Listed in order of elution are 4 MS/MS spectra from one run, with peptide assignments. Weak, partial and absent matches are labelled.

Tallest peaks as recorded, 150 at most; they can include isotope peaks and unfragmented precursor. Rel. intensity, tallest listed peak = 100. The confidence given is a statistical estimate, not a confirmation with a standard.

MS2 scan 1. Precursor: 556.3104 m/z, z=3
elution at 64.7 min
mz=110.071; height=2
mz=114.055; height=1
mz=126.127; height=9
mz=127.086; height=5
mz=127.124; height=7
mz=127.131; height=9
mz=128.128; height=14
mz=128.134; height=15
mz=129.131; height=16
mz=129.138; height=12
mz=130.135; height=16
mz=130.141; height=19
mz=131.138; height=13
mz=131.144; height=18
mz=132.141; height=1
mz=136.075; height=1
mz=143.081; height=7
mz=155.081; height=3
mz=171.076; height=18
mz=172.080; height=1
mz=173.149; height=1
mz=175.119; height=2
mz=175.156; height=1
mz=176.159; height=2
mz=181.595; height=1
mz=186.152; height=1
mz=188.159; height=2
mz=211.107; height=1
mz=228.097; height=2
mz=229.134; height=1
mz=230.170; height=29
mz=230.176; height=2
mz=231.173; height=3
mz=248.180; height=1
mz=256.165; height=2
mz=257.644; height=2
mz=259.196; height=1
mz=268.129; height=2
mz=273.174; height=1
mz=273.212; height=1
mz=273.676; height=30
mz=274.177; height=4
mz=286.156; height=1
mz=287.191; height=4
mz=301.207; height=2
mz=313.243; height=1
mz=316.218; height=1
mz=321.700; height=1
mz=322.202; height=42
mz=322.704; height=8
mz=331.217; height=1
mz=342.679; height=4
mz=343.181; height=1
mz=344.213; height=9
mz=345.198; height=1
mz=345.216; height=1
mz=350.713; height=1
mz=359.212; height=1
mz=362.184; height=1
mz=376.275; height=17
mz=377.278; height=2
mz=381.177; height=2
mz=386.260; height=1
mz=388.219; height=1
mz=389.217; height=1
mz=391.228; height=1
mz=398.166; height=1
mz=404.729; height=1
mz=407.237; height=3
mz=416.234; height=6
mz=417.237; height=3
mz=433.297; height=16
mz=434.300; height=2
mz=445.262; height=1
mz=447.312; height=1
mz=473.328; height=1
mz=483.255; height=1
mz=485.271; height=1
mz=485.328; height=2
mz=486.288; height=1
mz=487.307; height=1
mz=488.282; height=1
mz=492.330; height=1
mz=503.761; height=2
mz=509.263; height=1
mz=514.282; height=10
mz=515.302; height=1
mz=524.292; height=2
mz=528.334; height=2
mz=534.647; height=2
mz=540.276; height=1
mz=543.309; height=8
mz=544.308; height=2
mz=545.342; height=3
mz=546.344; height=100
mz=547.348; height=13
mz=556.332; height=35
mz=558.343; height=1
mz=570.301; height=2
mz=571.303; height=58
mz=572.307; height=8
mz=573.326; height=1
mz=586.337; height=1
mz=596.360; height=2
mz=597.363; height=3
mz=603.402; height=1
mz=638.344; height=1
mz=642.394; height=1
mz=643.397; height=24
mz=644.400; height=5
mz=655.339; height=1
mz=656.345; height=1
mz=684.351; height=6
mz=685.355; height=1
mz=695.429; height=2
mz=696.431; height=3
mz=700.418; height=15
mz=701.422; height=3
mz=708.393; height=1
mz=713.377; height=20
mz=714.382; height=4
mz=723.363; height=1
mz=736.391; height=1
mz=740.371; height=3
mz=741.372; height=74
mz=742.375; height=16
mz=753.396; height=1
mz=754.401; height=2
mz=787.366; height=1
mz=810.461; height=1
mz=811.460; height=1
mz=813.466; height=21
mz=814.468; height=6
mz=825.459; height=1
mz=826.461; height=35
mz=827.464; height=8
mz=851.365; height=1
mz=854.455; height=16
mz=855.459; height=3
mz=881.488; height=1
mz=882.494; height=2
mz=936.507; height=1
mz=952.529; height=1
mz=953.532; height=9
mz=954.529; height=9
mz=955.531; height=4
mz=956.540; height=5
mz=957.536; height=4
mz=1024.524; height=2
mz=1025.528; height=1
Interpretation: [+229.1629]-GGP[+15.9949]GGP[+15.9949]GLP[+15.9949]GPP[+15.9949]GK[+229.1629], 75%
Fragment matches: 126.127: tag reporter, 127.086: internal GP-CO, 127.124: tag reporter, 127.131: tag reporter, 128.128: tag reporter, 128.134: tag reporter, 129.131: tag reporter, 129.138: tag reporter, 130.135: tag reporter, 130.141: tag reporter, 131.138: tag reporter, 131.144: tag reporter, 132.141: tag reporter isotope, 143.081: internal GP[+15.9949]-CO, 155.081: internal GP, 171.076: internal GP[+15.9949], 172.080: internal GP[+15.9949] isotope, 211.107: internal PP[+15.9949], 228.097: internal GP[+15.9949]G, 230.170: tag ion, 231.173: tag ion isotope, 259.196: a1, 268.129: internal P[+15.9949]GP, 273.676: y3++, 274.177: y3++ isotope, 287.191: b1, 316.218: a2, 322.202: y4++, 322.704: y4++ isotope, 344.213: b2, 345.216: b2 isotope, 350.713: y5++, 376.275: y1, 377.278: y1 isotope, 381.177: internal P[+15.9949]GPP[+15.9949], 398.166: internal P[+15.9949]GGP[+15.9949]G, 407.237: y6++, 433.297: y2, 434.300: y2 isotope, 486.288: a4, 514.282: b4, 528.334: y3-H2O, 543.309: a5, 544.308: a5 isotope, 546.344: y3, 547.348: y3 isotope, 571.303: b5, 572.307: b5 isotope, 643.397: y4, 644.400: y4 isotope, 684.351: b6, 685.355: b6 isotope, 700.418: y5, 701.422: y5 isotope, 713.377: a7, 714.382: a7 isotope, 723.363: b7-H2O, 741.372: b7, 742.375: b7 isotope, 813.466: y6, 814.468: y6 isotope, 826.461: a8, 827.464: a8 isotope, 854.455: b8, 855.459: b8 isotope, 1024.524: b10, 1025.528: b10 isotope

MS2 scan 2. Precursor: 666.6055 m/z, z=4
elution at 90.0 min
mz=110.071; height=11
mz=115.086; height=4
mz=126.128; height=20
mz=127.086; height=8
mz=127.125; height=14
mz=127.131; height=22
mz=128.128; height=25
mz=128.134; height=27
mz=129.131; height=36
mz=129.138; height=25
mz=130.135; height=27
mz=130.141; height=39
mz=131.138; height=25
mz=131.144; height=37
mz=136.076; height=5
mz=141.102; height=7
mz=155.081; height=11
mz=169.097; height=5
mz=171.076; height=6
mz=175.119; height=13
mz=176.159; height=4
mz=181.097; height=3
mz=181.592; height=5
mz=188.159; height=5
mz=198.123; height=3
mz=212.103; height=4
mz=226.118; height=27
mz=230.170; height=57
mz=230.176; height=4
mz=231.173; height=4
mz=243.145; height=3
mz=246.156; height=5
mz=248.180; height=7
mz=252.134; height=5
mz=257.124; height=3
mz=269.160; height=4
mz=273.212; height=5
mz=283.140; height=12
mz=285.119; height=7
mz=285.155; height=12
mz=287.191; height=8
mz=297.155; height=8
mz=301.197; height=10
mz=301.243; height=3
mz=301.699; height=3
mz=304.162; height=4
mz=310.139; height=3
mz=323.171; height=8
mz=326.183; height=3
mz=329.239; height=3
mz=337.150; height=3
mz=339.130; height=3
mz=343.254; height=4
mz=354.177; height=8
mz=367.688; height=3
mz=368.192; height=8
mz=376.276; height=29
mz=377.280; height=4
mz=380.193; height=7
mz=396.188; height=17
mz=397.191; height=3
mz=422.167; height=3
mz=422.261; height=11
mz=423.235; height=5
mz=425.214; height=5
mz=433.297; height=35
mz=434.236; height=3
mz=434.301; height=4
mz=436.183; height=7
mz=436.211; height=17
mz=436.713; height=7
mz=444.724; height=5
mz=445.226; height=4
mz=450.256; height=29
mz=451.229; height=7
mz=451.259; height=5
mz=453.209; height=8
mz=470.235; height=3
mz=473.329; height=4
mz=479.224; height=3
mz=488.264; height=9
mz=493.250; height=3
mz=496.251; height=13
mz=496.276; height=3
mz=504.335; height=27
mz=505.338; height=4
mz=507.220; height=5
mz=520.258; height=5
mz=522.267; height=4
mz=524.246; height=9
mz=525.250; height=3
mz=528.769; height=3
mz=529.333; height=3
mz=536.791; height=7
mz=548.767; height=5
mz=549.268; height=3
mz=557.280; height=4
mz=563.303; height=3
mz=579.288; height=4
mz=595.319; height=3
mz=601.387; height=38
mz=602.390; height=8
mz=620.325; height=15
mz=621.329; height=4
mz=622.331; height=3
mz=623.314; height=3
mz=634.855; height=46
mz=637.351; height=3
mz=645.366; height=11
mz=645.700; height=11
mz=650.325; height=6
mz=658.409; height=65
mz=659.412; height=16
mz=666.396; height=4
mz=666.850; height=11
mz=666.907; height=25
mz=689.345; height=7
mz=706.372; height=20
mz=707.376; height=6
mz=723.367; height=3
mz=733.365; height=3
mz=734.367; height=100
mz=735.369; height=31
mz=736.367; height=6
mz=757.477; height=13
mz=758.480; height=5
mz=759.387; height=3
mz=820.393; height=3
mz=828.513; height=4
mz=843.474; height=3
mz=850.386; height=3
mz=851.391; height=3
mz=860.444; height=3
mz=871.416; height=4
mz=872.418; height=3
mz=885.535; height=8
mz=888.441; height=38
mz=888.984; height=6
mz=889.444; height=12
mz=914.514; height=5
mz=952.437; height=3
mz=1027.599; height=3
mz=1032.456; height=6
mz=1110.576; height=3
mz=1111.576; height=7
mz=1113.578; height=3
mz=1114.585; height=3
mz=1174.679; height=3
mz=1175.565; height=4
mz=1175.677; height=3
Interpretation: [+229.1629]-GYP[+15.9949]GNPGPAGAAGAP[+15.9949]GPQGAVGPAGK[+229.1629], 70%
Fragment matches: 126.128: tag reporter, 127.086: internal PG-CO, 127.125: tag reporter, 127.131: tag reporter, 128.128: tag reporter, 128.134: tag reporter, 129.131: tag reporter, 129.138: tag reporter, 130.135: tag reporter, 130.141: tag reporter, 131.138: tag reporter, 131.144: tag reporter, 136.076: immonium Y, 141.102: internal PA-CO, 155.081: internal PG, 169.097: internal PA, 171.076: internal P[+15.9949]G, 198.123: internal PQ-CO, 212.103: internal NP, 226.118: internal PQ, 230.170: tag ion, 231.173: tag ion isotope, 252.134: internal PGP, 257.124: internal QGA, 283.140: internal GPQ, 285.119: internal P[+15.9949]GN, 285.155: internal GAVG, 287.191: b1, 297.155: internal PAGA, 301.197: y4++, 301.699: y4++ isotope, 323.171: internal PGPA, 354.177: internal PQGA, 368.192: internal PAGAA, 376.276: y1, 377.280: y1 isotope, 380.193: internal PGPAG, 396.188: internal P[+15.9949]GPQ, 397.191: internal P[+15.9949]GPQ isotope, 422.261: a2, 425.214: internal PAGAAG, 433.297: y2, 434.301: y2 isotope, 450.256: b2, 451.229: internal PGPAGA, 451.259: b2 isotope, 453.209: internal P[+15.9949]GPQG, 504.335: y3, 505.338: y3 isotope, 524.246: internal P[+15.9949]GPQGA, 525.250: internal P[+15.9949]GPQGA isotope, 563.303: b3, 601.387: y4, 602.390: y4 isotope, 620.325: b4, 621.329: b4 isotope, 658.409: y5, 659.412: y5 isotope, 706.372: a5, 707.376: a5 isotope, 734.367: b5, 735.369: b5 isotope, 736.367: b5 2nd isotope, 757.477: y6, 758.480: y6 isotope, 828.513: y7, 860.444: a7, 871.416: b7-NH3, 872.418: b7-NH3 isotope, 885.535: y8, 888.441: b7, 889.444: b7 isotope

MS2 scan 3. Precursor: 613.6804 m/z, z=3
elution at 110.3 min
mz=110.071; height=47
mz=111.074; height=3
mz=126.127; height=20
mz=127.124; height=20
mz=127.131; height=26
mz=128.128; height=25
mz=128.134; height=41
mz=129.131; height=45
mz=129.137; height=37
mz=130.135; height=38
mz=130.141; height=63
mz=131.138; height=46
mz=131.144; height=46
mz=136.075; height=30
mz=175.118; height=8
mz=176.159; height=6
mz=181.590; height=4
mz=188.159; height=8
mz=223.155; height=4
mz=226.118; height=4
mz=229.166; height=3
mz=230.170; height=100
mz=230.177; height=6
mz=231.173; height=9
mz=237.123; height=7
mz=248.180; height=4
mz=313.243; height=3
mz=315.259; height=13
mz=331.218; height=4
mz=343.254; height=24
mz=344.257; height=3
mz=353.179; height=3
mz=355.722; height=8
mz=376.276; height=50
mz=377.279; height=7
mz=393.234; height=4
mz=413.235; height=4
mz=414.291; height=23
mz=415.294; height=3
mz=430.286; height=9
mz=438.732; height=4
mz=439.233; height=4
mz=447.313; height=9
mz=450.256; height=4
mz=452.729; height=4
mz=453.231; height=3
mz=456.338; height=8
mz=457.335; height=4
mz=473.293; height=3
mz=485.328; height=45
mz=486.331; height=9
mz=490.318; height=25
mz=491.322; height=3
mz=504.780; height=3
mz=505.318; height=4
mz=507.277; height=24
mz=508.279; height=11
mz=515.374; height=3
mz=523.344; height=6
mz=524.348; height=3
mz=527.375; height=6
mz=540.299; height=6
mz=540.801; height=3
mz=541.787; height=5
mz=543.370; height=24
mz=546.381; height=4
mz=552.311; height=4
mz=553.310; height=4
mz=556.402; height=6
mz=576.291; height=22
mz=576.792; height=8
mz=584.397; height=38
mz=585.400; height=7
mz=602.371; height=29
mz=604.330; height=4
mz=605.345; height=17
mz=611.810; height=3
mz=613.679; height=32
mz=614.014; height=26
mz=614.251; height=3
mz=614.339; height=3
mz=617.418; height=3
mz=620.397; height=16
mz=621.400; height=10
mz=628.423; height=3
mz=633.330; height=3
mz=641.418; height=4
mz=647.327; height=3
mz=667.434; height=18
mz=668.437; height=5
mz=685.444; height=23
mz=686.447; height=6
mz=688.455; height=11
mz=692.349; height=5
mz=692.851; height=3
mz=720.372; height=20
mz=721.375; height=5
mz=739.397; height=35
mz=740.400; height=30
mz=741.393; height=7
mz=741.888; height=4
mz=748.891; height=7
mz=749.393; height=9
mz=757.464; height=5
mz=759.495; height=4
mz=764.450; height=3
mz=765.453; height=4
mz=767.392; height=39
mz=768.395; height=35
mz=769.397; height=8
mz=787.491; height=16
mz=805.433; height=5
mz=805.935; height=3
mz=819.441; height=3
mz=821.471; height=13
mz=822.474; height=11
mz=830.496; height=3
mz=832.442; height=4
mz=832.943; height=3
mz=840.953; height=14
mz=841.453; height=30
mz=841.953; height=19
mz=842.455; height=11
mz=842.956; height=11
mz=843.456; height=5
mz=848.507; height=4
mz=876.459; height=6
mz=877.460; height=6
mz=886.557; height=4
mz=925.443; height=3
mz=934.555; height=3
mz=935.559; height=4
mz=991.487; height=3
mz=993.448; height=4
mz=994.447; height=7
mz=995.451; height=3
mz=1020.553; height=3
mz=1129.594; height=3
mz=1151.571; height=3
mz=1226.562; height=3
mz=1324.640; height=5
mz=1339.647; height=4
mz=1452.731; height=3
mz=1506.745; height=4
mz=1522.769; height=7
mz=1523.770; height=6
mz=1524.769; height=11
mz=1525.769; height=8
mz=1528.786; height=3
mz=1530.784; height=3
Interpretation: [+229.1629]-LLATEQEDAAVAK[+229.1629] with a sodium ion in place of a proton (+21.982 Da); the site is not settled, 90%
Taxon: Sus scrofa
Fragment matches: 126.127: tag reporter, 127.124: tag reporter, 127.131: tag reporter, 128.128: tag reporter, 128.134: tag reporter, 129.131: tag reporter, 129.137: tag reporter, 130.135: tag reporter, 130.141: tag reporter, 131.138: tag reporter, 131.144: tag reporter, 230.170: tag ion, 231.173: tag ion isotope, 315.259: a1, 343.254: b1, 344.257: b1 isotope, 376.276: y1, 377.279: y1 isotope, 413.235: y6++, 430.286: y2-NH3, 447.313: y2, 456.338: b2, 527.375: b3, 541.787: y8++, 546.381: y3, 613.679: precursor+++, 614.014: precursor+++ isotope, 617.418: y4, 628.423: b4, 688.455: y5, 692.349: y11++, 692.851: y11++ isotope, 748.891: y12++, 749.393: y12++ isotope, 757.464: b5, 1151.571: b8

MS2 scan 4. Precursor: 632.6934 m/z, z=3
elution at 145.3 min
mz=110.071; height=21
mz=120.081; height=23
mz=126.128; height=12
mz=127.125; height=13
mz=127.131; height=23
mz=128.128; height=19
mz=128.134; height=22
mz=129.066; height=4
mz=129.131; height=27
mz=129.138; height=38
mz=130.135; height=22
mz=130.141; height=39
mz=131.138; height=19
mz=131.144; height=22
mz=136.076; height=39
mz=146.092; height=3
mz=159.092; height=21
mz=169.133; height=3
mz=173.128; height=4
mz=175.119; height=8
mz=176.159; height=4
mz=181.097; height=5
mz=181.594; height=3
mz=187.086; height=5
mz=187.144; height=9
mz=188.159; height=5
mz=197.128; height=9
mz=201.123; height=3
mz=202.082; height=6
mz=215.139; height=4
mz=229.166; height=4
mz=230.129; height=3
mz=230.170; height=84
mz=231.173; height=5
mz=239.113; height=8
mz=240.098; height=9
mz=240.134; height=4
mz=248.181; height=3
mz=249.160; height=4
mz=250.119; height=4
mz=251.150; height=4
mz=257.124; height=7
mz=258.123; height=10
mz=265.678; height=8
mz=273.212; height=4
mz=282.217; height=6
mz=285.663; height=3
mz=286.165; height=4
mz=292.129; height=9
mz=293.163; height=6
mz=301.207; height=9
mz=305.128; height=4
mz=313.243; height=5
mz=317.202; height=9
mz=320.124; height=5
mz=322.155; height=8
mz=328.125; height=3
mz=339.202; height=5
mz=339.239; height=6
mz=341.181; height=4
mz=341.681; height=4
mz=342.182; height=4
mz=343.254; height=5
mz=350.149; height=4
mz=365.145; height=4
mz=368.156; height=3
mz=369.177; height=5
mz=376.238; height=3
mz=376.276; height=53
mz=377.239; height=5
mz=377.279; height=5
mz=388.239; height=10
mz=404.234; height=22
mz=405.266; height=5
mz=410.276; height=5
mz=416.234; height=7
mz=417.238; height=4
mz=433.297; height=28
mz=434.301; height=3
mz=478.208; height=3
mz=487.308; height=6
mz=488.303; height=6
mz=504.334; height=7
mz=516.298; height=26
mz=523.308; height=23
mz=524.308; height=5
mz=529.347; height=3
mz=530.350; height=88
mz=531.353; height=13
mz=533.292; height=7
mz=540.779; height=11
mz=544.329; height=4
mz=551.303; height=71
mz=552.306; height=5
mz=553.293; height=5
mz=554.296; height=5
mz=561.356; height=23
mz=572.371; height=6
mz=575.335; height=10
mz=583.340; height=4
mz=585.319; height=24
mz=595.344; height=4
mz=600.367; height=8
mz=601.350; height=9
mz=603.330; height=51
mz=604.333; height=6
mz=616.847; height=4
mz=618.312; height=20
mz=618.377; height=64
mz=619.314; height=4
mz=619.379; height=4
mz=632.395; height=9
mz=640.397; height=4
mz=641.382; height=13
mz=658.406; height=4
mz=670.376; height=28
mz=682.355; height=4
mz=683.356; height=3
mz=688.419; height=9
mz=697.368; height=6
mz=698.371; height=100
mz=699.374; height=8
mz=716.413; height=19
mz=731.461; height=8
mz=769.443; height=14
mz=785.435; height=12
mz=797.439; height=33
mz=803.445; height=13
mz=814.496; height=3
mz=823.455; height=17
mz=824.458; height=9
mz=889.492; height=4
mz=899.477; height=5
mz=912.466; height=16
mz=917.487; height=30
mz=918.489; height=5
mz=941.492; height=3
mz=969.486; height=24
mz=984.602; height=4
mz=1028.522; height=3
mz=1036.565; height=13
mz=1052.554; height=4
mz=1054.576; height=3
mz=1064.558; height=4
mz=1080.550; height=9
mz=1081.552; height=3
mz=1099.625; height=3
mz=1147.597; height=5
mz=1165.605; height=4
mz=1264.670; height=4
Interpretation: [+229.1629]-SSFFVN[-17.0265]GLTLGGQK[+229.1629], 70%
Fragment matches: 120.081: immonium F, 126.128: tag reporter, 127.125: tag reporter, 127.131: tag reporter, 128.128: tag reporter, 128.134: tag reporter, 129.131: tag reporter, 129.138: tag reporter, 130.135: tag reporter, 130.141: tag reporter, 131.138: tag reporter, 131.144: tag reporter, 230.170: tag ion, 231.173: tag ion isotope, 317.202: b1, 369.177: internal N[-17.0265]GLT, 376.238: a2, 376.276: y1, 377.279: y1 isotope, 404.234: b2, 487.308: y2-NH3, 504.334: y2, 523.308: a3, 524.308: a3 isotope, 533.292: b3-H2O, 544.329: y3-NH3, 551.303: b3, 552.306: b3 isotope, 561.356: y3, 600.367: y4-H2O, 601.350: y4-NH3, 618.377: y4, 619.379: y4 isotope, 670.376: a4, 698.371: b4, 699.374: b4 isotope, 731.461: y5, 769.443: a5, 797.439: b5, 814.496: y6-H2O, 984.602: y8-H2O, 1036.565: a8, 1064.558: b8, 1099.625: y9, 1147.597: b9-H2O, 1165.605: b9

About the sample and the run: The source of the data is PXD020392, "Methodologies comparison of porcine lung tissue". Organism: Sus scrofa domesticus. Conditions of this sample: material: lung tissue; tmt mix: control and hydrogen sulfide inhalation lung samples; fraction: fraction 4. Peptides were generated by digestion with trypsin. Fragmentation by HCD; spectra measured on Orbitrap Fusion Lumos.